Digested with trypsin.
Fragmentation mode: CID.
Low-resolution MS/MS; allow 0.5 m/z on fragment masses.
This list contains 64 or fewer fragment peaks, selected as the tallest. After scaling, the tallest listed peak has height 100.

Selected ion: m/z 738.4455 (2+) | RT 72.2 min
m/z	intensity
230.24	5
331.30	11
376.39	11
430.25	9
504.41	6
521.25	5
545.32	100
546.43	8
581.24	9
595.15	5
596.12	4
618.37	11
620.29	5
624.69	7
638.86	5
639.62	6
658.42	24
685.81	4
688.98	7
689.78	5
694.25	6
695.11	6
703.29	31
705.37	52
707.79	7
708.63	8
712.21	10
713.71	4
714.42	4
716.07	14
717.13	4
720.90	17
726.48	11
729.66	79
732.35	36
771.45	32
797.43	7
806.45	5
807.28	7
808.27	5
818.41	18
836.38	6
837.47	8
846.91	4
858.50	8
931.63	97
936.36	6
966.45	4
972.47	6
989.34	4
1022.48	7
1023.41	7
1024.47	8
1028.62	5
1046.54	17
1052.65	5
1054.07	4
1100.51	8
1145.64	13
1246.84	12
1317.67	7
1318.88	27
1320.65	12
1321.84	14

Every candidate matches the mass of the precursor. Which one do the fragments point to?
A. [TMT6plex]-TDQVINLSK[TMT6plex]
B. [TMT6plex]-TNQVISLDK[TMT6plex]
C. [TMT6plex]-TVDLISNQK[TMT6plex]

Answer C: [TMT6plex]-TVDLISNQK[TMT6plex]. Matched b and y ions stand at 4 for A, 4 for B and 16 for C.

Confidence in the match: firm, 99%
Marked peaks: 376.39 (y(1)), 504.41 (y(2)), 618.37 (y(3)), 705.37 (y(4)), 818.41 (y(5)), 931.63 (y(6)), 1046.54 (y(7)), 1145.64 (y(8)), 331.30 (b(1)), 430.25 (b(2)), 545.32 (b(3)), 658.42 (b(4)), 771.45 (b(5)), 858.50 (b(6)), 972.47 (b(7)), 1100.51 (b(8)), 1028.62 (y(7)-H2O), 729.66 (p-H2O^2+), 546.43 (b(3) isotope)